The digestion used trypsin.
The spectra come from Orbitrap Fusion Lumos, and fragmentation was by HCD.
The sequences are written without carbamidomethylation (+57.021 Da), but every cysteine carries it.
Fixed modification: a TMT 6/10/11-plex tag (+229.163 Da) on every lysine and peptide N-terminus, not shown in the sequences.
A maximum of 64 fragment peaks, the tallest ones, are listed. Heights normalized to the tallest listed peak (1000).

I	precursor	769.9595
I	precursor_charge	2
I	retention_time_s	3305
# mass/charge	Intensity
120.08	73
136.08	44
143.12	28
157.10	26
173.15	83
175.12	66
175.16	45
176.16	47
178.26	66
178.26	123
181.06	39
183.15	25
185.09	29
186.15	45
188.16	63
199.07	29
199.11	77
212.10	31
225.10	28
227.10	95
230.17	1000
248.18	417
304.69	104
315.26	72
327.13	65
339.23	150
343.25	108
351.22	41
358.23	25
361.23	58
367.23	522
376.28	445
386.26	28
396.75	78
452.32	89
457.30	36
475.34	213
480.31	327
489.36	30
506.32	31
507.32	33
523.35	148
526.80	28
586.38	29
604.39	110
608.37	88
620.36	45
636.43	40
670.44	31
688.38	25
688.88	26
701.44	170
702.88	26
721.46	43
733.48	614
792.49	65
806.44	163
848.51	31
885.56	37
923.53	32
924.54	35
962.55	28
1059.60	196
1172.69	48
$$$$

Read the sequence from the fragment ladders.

A neutral mass of 1537.904 Da follows from the precursor at m/z 769.9595 with charge 2+.

y series from the C-terminal end, starting value H2O + H+ (19.018):
y1 376.28: +357.26 = K(+229.16)
y2 523.35: +147.07 = F
y3 636.43: +113.08 = L/I
y4 733.48: +97.05 = P
y5 848.51: +115.03 = D
y6 962.55: +114.04 = N
y7 1059.60: +97.05 = P
y8 1172.69: +113.09 = L/I
The last y ion falls 366.22 short of MH+, which corresponds to H with the terminal +229.16

b fragments, read from the N-terminus, starting with one proton (1.007):
b1 367.23: +366.22 = H with the terminal +229.16
b2 480.31: +113.08 = L/I
b(n) 806.44: +326.13 = maybe Y + Y

The peptide comes out as HLPNDPLFK, calculated mass 1537.902 Da. Note that the steps do not separate L from I.

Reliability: 99%
Peak labels: F immonium at 120.08, PN internal at 212.10, tag ion at 230.17, PND internal at 327.13, a1 at 339.23, b1 at 367.23, y1 at 376.28, a2 at 452.32, b2 at 480.31, y2-NH3 at 506.32, y2 at 523.35, y3 at 636.43, y4 at 733.48, b5 at 806.44, y5 at 848.51, y6 at 962.55, y7 at 1059.60, y8 at 1172.69